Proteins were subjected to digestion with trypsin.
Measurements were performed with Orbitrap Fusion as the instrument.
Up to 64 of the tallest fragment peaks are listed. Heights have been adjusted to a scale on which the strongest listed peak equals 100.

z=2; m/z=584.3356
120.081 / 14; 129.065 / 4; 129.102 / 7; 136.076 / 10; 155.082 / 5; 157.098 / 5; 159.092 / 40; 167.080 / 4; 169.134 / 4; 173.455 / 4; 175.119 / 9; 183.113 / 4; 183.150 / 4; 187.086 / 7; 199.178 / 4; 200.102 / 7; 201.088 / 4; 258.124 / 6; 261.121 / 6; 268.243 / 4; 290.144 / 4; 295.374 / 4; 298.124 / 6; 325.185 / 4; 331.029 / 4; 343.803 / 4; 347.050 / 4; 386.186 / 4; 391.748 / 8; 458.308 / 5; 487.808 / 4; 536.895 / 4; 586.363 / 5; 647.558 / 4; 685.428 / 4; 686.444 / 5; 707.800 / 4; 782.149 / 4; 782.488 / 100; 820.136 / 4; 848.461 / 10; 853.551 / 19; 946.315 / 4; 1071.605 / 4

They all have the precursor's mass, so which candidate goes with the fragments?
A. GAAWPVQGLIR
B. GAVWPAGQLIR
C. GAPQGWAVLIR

A, i.e. GAAWPVQGLIR.

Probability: 0.99
Peak annotations: 175.119 [y1] | 458.308 [y4] | 586.363 [y5] | 685.428 [y6] | 782.488 [y7] | 391.748 [y7++] | 129.065 [b2] | 200.102 [b3] | 386.186 [b4] | 258.124 [int(AW)] | 325.185 [int(PVQ)] | 159.092 [immonium W]